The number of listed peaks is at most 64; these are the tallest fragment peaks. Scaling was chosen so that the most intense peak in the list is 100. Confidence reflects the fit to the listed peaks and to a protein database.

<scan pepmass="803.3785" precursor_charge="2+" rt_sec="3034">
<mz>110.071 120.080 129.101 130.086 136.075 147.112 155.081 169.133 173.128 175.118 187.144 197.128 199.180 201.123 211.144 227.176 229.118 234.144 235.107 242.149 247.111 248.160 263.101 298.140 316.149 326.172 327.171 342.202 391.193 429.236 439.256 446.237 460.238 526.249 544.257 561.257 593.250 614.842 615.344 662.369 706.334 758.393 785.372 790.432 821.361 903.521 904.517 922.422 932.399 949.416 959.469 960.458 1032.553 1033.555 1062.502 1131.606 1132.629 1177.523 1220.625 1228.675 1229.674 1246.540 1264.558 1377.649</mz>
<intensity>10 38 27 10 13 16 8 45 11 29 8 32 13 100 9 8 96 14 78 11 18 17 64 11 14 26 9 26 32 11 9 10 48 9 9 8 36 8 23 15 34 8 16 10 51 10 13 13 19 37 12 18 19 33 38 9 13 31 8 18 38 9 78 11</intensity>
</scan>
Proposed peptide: DLLSDLQDISDSER (very high)
Calculated monoisotopic mass: 1604.7530 Da
Mass error: -6.5 ppm
Backbone bonds with an ion: 10 of 13
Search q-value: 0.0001
Peak identities: a2 (201.123), b2 (229.118), y11 (1264.558), y7 (821.361), y9 (1062.502), y8 (949.416), y5 (593.250), y6 (706.334), y3 (391.193), y10 (1177.523), y1 (175.118), b3 (342.202), y8-NH3 (932.399), int(LSD) (316.149), int(LL-CO) (199.180), y12 (1377.649), int(LSD-H2O) (298.140), b4 (429.236), int(LQ) (242.149), y11-H2O (1246.540), b5 (544.257), b5-H2O (526.249), int(LL) (227.176)

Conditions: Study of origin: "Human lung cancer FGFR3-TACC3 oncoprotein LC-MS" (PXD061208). Source species: Homo sapiens. RIPA lysis, anti-FLAG M2 bead immunoprecipitation, FASP trypsin digestion; nanoLC (C18, 60 min gradient) on Orbitrap Exploris 480 with FAIMS (-40/-60 V), DDA HCD, label-free. Sample details: strain: A549; material: cell lysate immunoprecipitate; genotype: FGFR3 overexpression; extract: anti-FLAG immunoprecipitation. Enzymatic digestion was performed using trypsin. Fragmentation by HCD; spectra measured on Orbitrap Exploris 480.